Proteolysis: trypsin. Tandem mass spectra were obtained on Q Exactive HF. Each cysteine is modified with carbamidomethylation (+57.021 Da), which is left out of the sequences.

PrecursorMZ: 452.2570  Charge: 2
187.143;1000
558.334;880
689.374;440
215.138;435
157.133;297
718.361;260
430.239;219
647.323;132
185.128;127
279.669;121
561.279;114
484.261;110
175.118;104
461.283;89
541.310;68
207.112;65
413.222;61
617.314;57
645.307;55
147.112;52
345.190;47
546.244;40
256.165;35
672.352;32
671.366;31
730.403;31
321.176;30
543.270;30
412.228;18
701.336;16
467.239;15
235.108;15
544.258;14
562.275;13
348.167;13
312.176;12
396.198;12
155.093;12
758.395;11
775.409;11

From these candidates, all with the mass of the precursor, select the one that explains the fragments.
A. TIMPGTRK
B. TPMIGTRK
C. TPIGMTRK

Best fit: A
The b and y ion matches total 7 for A, 2 for B and 1 for C.

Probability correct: 0.95
Interpreted peaks: y1 (147.112); a2 (187.143); b2 (215.138); y5^2 (279.669); y6^2 (345.190); int. PGTR (412.228); y4 (461.283); y5-NH3 (541.310); y5 (558.334); y6-H2O (671.366); y6-NH3 (672.352); y6 (689.374)